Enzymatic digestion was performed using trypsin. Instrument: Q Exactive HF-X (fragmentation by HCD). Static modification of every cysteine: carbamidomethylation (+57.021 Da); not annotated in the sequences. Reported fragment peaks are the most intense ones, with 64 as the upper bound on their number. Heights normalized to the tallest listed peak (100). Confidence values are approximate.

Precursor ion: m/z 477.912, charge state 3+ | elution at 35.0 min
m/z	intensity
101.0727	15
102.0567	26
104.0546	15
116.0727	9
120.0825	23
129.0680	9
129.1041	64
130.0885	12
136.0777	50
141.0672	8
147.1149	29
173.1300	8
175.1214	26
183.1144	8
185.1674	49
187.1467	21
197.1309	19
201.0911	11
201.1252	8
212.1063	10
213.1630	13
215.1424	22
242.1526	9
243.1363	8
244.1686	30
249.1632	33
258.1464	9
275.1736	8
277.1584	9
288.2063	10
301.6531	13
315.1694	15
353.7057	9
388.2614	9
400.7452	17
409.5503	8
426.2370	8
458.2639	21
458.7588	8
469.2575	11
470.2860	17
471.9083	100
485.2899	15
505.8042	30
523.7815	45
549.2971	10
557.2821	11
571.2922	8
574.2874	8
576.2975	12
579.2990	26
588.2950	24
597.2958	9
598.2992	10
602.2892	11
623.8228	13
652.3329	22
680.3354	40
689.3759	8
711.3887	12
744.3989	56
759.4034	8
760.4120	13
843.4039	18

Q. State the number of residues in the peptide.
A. 12 residues.

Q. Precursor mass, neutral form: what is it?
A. It comes to 1430.714 Da, via (m/z − 1.00728) × 3.

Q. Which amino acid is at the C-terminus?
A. Arginine, written R.

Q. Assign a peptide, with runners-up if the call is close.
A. QGAEMDRNELLR 99%

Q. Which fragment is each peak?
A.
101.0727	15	a1
102.0567	26	imm E
104.0546	15	imm M
116.0727	9	?
120.0825	23	?
129.0680	9	?
129.1041	64	?
130.0885	12	?
136.0777	50	?
141.0672	8	?
147.1149	29	?
173.1300	8	?
175.1214	26	y1
183.1144	8	?
185.1674	49	?
187.1467	21	?
197.1309	19	?
201.0911	11	?
201.1252	8	?
212.1063	10	?
213.1630	13	?
215.1424	22	?
242.1526	9	?
243.1363	8	?
244.1686	30	?
249.1632	33	?
258.1464	9	?
275.1736	8	?
277.1584	9	?
288.2063	10	y2
301.6531	13	?
315.1694	15	?
353.7057	9	?
388.2614	9	?
400.7452	17	y6^2
409.5503	8	?
426.2370	8	?
458.2639	21	y7^2
458.7588	8	?
469.2575	11	?
470.2860	17	?
471.9083	100	prec-H2O^3
485.2899	15	?
505.8042	30	?
523.7815	45	y8^2
549.2971	10	?
557.2821	11	?
571.2922	8	?
574.2874	8	?
576.2975	12	?
579.2990	26	y9-H2O^2
588.2950	24	?
597.2958	9	?
598.2992	10	?
602.2892	11	?
623.8228	13	y10^2
652.3329	22	y11^2
680.3354	40	?
689.3759	8	?
711.3887	12	?
744.3989	56	?
759.4034	8	?
760.4120	13	?
843.4039	18	?